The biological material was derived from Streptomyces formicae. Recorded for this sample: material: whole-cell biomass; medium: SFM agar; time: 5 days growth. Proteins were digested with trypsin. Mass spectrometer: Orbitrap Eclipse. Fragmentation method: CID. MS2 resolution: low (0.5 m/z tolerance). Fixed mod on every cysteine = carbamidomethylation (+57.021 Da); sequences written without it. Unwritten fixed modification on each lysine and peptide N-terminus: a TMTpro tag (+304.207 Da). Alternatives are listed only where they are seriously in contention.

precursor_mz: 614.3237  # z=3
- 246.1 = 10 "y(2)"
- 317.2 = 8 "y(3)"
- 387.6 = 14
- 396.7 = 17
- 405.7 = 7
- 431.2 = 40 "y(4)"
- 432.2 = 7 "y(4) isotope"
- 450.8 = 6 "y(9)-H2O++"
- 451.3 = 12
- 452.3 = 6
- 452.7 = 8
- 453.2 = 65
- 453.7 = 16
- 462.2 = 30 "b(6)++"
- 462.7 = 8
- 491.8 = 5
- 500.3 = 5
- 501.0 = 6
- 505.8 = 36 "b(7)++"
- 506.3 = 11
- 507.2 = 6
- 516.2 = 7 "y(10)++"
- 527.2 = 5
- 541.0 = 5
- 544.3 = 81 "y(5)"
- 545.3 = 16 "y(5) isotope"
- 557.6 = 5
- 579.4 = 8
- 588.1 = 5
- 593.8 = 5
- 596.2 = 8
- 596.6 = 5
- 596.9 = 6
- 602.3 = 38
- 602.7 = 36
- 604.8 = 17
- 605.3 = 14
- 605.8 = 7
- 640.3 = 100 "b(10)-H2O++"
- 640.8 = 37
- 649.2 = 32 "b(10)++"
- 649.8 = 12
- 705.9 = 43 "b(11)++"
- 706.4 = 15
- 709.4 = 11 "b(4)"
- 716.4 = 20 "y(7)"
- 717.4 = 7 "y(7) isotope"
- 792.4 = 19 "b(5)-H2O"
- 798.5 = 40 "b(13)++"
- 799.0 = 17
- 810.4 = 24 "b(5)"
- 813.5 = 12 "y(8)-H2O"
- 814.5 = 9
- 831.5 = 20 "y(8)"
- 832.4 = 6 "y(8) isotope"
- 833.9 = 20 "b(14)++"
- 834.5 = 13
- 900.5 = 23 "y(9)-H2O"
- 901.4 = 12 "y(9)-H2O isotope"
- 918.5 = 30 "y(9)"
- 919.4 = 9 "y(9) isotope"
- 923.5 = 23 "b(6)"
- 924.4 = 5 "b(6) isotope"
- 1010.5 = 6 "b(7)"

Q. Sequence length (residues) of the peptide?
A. It has 15 residues.

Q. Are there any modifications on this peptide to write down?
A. No modification to report.

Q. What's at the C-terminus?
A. Arginine [R].

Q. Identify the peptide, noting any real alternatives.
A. TDSTTLSDTAINAAR
Assignment confidence: 99%

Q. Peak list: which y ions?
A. y2, y3, y4, y5, y7, y8, y9 and y10.

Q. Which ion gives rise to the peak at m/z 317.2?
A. mz=317.2; ion=y(3); description=the last 3 residues (AAR), charge 1+

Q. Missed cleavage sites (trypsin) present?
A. Missed sites: 0.